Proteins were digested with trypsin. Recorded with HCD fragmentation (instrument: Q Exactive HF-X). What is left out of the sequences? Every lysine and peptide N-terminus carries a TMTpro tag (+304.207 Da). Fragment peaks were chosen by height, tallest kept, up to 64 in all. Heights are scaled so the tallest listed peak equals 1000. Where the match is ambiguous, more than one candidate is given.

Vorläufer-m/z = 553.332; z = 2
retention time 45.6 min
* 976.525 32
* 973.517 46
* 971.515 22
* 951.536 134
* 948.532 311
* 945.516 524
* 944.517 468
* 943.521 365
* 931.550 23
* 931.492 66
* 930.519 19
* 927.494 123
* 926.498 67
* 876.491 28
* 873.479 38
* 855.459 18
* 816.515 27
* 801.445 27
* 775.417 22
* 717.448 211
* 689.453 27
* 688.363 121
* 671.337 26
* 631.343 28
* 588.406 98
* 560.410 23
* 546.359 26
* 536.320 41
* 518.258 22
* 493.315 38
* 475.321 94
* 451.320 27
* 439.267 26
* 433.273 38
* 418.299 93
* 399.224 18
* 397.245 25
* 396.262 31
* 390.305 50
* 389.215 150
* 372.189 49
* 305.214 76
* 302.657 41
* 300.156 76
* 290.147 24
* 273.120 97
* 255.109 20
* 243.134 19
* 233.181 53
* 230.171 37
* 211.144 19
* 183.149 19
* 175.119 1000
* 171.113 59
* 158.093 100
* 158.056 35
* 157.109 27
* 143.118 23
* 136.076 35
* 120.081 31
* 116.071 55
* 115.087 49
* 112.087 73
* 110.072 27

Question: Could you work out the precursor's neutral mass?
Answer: The value is 1104.649 Da, the product of (m/z − 1.00728) and 2.

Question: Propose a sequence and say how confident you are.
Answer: IGLEVDR [99%]

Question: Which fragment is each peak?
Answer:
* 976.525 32 [unknown]
* 973.517 46 [unknown]
* 971.515 22 [unknown]
* 951.536 134 [unknown]
* 948.532 311 [unknown]
* 945.516 524 [unknown]
* 944.517 468 [unknown]
* 943.521 365 [unknown]
* 931.550 23 [b6]
* 931.492 66 [unknown]
* 930.519 19 [unknown]
* 927.494 123 [unknown]
* 926.498 67 [unknown]
* 876.491 28 [unknown]
* 873.479 38 [unknown]
* 855.459 18 [unknown]
* 816.515 27 [b5]
* 801.445 27 [unknown]
* 775.417 22 [unknown]
* 717.448 211 [b4]
* 689.453 27 [a4]
* 688.363 121 [y6]
* 671.337 26 [y6-NH3]
* 631.343 28 [y5]
* 588.406 98 [b3]
* 560.410 23 [a3]
* 546.359 26 [unknown]
* 536.320 41 [unknown]
* 518.258 22 [y4]
* 493.315 38 [unknown]
* 475.321 94 [b2]
* 451.320 27 [unknown]
* 439.267 26 [unknown]
* 433.273 38 [unknown]
* 418.299 93 [b1]
* 399.224 18 [internal GLEV]
* 397.245 25 [unknown]
* 396.262 31 [unknown]
* 390.305 50 [a1]
* 389.215 150 [y3]
* 372.189 49 [y3-NH3]
* 305.214 76 [intact tag]
* 302.657 41 [unknown]
* 300.156 76 [internal GLE]
* 290.147 24 [y2]
* 273.120 97 [y2-NH3]
* 255.109 20 [unknown]
* 243.134 19 [unknown]
* 233.181 53 [unknown]
* 230.171 37 [unknown]
* 211.144 19 [unknown]
* 183.149 19 [unknown]
* 175.119 1000 [y1]
* 171.113 59 [unknown]
* 158.093 100 [y1-NH3]
* 158.056 35 [unknown]
* 157.109 27 [y1-H2O]
* 143.118 23 [unknown]
* 136.076 35 [unknown]
* 120.081 31 [unknown]
* 116.071 55 [unknown]
* 115.087 49 [unknown]
* 112.087 73 [immonium R-NH3]
* 110.072 27 [unknown]

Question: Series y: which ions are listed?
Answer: y1, y2, y3, y4, y5 and y6.

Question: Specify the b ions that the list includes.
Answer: b1, b2, b3, b4, b5 and b6.

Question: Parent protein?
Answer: YTH domain-containing protein 1 (Ythdc1, E9Q5K9), residues 155 to 161.